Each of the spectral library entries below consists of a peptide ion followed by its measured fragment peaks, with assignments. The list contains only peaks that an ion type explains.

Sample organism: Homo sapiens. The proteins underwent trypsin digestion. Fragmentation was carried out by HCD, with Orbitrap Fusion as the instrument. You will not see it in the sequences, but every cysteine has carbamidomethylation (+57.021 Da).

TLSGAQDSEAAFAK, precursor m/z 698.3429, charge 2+
120.08:0.059 immonium F
129.10:0.114 y(1)-18
147.11:0.149 y(1)
187.14:1.000 a(2)
215.14:0.406 b(2)
218.15:0.099 y(2)
302.17:0.073 b(3)
344.16:0.072 internal-SGAQ
365.22:0.097 y(3)
412.22:0.075 b(5)-18
483.73:0.067 y(9)^2
507.29:0.073 y(5)
519.25:0.089 y(10)^2
591.27:0.163 y(12)^2
689.33:0.135 precursor-18^2
723.36:0.169 y(7)
838.39:0.375 y(8)
949.43:0.080 y(9)-17
966.45:0.360 y(9)
1037.48:0.133 y(10)
1094.51:0.333 y(11)
1163.52:0.066 y(12)-18
1181.54:0.964 y(12)
Match confidence: confident

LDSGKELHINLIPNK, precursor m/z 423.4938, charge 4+
110.07:0.128 immonium H
129.10:0.399 y(1)-18
130.09:0.098 y(1)-17
147.11:0.190 y(1)
184.11:0.076 internal-PN-28
200.14:0.086 internal-IN-28
201.12:0.122 a(2)
212.10:0.238 internal-PN
228.13:0.077 internal-IN
229.12:0.140 b(2)
244.13:0.102 y(2)-17
251.15:0.093 internal-LH
261.16:0.301 y(2)
340.20:0.047 y(3)-18
341.18:0.083 y(3)-17
358.21:0.967 y(3)
440.73:0.257 b(8)^2
471.29:0.044 y(4)
497.27:0.150 b(9)^2
526.63:0.105 y(14)^3
545.29:0.077 b(10)-18^2
554.29:1.000 b(10)^2
610.83:0.236 b(11)^2
630.31:0.047 b(6)
743.39:0.044 b(7)
880.45:0.184 b(8)
993.54:0.056 b(9)
1107.57:0.062 b(10)
Match confidence: confident

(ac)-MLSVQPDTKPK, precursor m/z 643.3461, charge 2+
129.10:0.394 y(1)-18
130.09:0.108 y(1)-17
147.11:0.246 y(1)
244.16:0.248 y(2)
287.14:0.268 b(2)
356.16:0.553 b(3)-18
374.17:0.216 b(3)
442.23:0.149 internal-PDTK
455.23:0.507 b(4)-18
500.28:0.191 y(9)^2
556.82:0.149 y(10)^2
685.39:1.000 y(6)
796.42:0.321 y(7)-17
813.44:0.418 y(7)
912.51:0.303 y(8)
999.54:0.549 y(9)
Match confidence: confident

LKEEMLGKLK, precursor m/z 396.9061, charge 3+
129.10:1.000 y(1)-18
130.09:0.336 y(1)-17
147.11:0.460 y(1)
242.19:0.076 b(2)
260.20:0.189 y(2)
345.22:0.083 y(6)^2
354.20:0.105 b(3)-17
391.23:0.105 precursor-17^3
465.26:0.138 b(8)^2
474.26:0.125 y(8)^2
529.79:0.135 y(9)-17^2
818.48:0.109 y(7)
Match confidence: probable